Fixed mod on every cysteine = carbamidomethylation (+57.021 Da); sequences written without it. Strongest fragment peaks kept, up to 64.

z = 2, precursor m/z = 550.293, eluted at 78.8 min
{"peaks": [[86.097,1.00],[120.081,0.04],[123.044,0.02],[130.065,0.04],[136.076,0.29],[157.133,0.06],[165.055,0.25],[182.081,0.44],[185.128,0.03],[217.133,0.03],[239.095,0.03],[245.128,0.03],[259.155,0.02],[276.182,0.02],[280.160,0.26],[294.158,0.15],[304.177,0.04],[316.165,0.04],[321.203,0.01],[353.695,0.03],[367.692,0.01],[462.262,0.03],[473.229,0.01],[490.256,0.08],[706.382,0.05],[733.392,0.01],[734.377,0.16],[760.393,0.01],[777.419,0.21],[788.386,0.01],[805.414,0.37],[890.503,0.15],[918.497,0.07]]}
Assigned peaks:
immonium L/I: 86.10
y1: 182.08
b6: 805.41
immonium Y: 136.08
a6: 777.42
b5: 734.38
a7: 890.50
b4++: 294.16
b3: 490.26
b7: 918.50
internal AL-CO: 157.13
a5: 706.38
internal PFA: 316.17
immonium F: 120.08
b2: 304.18
internal PF-CO: 217.13
internal AL: 185.13
a3: 462.26
internal PF: 245.13
a2: 276.18
b6-NH3: 788.39
b5++: 367.69
b3-NH3: 473.23
What it could be: {"RFWPFALY": "very strong"}
Molecular formula: C58H74N12O10
Calculated monoisotopic mass: 1098.5651 Da
Intensity explained: 83%
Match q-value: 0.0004
Source protein: Keratin associated protein 8 (KAP8, Q6R639)
Residues: 55-62
Organism: Capra hircus
Observed mass: 1098.571 Da
Residues the ladder does not order: R1-F2

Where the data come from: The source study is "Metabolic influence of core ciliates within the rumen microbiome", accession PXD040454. The sample comes from Capra hircus. Recorded for this sample: material: rumen fluid. Cleavage enzyme: trypsin. Data were collected on Q Exactive HF.